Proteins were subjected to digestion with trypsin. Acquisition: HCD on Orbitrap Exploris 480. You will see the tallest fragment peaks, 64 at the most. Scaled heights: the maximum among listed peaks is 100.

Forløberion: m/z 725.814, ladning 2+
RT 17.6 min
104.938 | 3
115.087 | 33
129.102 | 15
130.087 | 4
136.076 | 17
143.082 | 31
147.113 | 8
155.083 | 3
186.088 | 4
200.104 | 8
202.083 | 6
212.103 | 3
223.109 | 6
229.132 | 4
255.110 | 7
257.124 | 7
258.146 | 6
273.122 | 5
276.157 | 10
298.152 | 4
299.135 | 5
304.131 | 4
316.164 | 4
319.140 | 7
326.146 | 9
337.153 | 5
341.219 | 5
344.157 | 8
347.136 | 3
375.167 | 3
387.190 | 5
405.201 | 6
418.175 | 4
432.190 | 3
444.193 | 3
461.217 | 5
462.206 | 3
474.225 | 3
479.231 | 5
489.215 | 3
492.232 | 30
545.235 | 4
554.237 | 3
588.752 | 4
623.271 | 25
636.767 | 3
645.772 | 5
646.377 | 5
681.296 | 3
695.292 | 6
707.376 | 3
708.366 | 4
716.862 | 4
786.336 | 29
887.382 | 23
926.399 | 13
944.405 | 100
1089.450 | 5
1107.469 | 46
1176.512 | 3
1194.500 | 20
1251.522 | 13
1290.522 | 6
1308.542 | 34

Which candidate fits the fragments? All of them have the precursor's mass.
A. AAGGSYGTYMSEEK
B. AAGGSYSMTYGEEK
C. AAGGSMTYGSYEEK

Candidate A: AAGGSYGTYMSEEK.

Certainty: very strong
Fragment matches:
  115.09 a2+
  129.10 y1-H2O+
  130.09 y1-NH3+
  136.08 imm. Y
  143.08 b2+
  147.11 y1+
  186.09 internal-AGG
  200.10 b3+
  202.08 internal-GGS
  229.13 a4+
  257.12 b4+
  258.15 y2-H2O+
  273.12 internal-AGGS
  276.16 y2+
  316.16 a5+
  326.15 b5-H2O+
  344.16 b5+
  387.19 y3-H2O+
  405.20 y3+
  444.19 y7++
  474.23 y4-H2O+
  489.22 b6-H2O+
  492.23 y4+
  545.24 y9-H2O++
  554.24 y9++
  588.75 y10-H2O++
  623.27 y5+
  645.77 y12-H2O++
  786.34 y6+
  887.38 y7+
  926.40 y8-H2O+
  944.41 y8+
  1089.45 y9-H2O+
  1107.47 y9+
  1194.50 y10+
  1251.52 y11+
  1290.52 y12-H2O+
  1308.54 y12+